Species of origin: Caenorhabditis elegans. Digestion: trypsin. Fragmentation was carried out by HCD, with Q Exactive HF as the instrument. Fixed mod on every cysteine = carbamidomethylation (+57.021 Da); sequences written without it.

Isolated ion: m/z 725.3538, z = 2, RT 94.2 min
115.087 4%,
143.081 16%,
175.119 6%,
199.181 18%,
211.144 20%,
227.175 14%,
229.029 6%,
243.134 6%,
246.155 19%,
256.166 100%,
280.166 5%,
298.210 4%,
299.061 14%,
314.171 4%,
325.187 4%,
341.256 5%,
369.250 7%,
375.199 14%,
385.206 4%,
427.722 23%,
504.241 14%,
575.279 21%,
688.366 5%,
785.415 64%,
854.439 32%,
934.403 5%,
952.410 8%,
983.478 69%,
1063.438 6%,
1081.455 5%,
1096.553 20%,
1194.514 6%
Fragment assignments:
mz,ion
175.119,y1
246.155,y2
375.199,y3
504.241,y4
575.279,y5
688.366,y6
785.415,y7
952.410,y8
1081.455,y9
143.081,b2
256.166,b3
369.250,b4
854.439,y8-H3PO4
934.403,y8-H2O
427.722,y8-H3PO4++
983.478,y9-H3PO4
1063.438,y9-H2O
1096.553,y10-H3PO4
115.087,a2
341.256,a4
199.181,internal-LL-CO
211.144,internal-PI
227.175,internal-LL
243.134,internal-LE
298.210,internal-ALL
314.171,internal-IAE
Peptide call: AALLES(+79.97)PIAEEAR (confident)
Modified residues: phosphorylation on S6
Molecular formula: C59H101N16O24P
Calculated mass: 1448.6912 Da
Error: +1.3 ppm
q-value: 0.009
Protein match: Reticulon-like protein (ret-1, G5EDI2)
Measured neutral mass: 1448.693 Da
Peptide ends: one end was not made by the enzyme
Order not fixed by the main ion series: none